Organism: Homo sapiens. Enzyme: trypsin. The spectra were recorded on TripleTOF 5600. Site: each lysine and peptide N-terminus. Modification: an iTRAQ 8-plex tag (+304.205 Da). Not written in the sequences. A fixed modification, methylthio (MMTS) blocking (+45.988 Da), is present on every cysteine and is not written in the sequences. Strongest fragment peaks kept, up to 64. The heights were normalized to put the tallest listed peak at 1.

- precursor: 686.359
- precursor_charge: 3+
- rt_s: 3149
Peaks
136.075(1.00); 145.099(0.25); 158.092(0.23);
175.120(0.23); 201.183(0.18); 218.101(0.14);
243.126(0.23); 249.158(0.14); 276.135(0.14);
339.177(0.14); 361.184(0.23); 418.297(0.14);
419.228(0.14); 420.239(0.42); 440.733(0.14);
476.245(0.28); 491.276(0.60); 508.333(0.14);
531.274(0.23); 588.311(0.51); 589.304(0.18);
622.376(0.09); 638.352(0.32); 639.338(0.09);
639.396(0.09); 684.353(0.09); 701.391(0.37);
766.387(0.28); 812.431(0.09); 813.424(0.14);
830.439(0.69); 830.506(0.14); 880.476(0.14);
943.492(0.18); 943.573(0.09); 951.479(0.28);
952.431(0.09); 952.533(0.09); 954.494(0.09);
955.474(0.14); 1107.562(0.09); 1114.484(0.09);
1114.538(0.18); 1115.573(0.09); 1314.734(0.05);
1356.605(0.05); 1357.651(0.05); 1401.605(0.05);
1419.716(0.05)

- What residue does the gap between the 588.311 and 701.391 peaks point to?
  Observed difference: 113.080. Matching residue: leucine or isoleucine (L/I). Residue mass: 113.084.

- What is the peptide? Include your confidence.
  DAFQNAYLELGGLGER
Chance of being right: 99%

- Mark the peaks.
  imm. Y at 136.075, y1-NH3 at 158.092, y1 at 175.120, int. FQ at 276.135, y3 at 361.184, b1 at 420.239, b2 at 491.276, y6 at 588.311, y11 2+ at 589.304, b3 at 638.352, y7 at 701.391, y8-H2O at 812.431, y8-NH3 at 813.424, y8 at 830.439, b6 at 951.479, b7 at 1114.538, y13 at 1419.716

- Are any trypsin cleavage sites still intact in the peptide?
  Missed cleavages: none.

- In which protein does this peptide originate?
  Sodium/potassium-transporting ATPase subunit alpha-1 (ATP1A1, P05023), residues 536 to 551.

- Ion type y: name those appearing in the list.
  y1, y3, y6, y7, y8, y11 and y13.

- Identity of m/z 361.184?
  You are looking at y3 at m/z 361.184, which corresponds to the last 3 residues (GER), charge 1+.